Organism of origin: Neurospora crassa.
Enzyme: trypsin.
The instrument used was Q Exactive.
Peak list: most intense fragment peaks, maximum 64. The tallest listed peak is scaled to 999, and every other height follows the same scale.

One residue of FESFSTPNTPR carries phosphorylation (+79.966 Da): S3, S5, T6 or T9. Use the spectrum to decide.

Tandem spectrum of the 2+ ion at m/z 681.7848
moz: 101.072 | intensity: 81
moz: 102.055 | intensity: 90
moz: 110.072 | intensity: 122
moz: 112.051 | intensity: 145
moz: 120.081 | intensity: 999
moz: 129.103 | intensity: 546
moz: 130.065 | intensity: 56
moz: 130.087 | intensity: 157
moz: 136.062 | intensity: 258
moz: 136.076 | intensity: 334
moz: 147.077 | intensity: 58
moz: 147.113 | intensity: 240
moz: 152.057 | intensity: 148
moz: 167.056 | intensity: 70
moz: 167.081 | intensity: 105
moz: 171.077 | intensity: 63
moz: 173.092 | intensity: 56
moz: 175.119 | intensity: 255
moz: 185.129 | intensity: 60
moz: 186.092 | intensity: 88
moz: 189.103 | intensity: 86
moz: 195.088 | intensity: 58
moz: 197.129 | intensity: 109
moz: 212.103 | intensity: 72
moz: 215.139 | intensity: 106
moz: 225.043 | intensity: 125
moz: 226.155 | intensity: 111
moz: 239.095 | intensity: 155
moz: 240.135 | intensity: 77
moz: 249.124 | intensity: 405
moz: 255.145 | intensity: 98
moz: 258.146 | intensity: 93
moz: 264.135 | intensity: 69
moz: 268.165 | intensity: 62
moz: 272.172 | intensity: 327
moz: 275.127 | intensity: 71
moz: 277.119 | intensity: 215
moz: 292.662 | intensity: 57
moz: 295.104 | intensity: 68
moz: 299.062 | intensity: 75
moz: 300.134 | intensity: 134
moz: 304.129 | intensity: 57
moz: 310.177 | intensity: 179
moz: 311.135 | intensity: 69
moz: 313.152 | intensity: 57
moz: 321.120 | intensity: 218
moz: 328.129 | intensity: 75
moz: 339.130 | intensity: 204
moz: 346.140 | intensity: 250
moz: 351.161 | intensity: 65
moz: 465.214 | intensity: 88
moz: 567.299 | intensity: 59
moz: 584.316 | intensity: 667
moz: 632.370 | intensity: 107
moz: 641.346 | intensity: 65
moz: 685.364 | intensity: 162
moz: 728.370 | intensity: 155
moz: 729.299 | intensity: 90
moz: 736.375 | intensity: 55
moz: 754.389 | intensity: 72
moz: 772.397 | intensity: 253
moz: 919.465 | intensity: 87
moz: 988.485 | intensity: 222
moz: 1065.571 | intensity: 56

Agreement with y7 at 772.397 and y8 at 919.465 is found for S3 but not for S5. The assignment to S3 agrees with y6 at 685.364, y7 at 772.397 and y8 at 919.465, while the assignment to T6 does not. S3 accounts for y5 at 584.316, y6 at 685.364 and y7 at 772.397, which T9 cannot do. It is on S3, making the peptide FES[+79.9663]FSTPNTPR.

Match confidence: highly likely, 90%
Peak annotations: y1 (175.12), y2 (272.17), y5 (584.32), y5^2+ (292.66), y6 (685.36), y7 (772.40), y8 (919.47), b2 (277.12), y2-NH3 (255.15), y7-H2O (754.39), y9-H3PO4 (988.49), b3-H3PO4 (346.14), a2 (249.12), PN internal (212.10), TPN internal (313.15), imm(E) (102.06), imm(F) (120.08)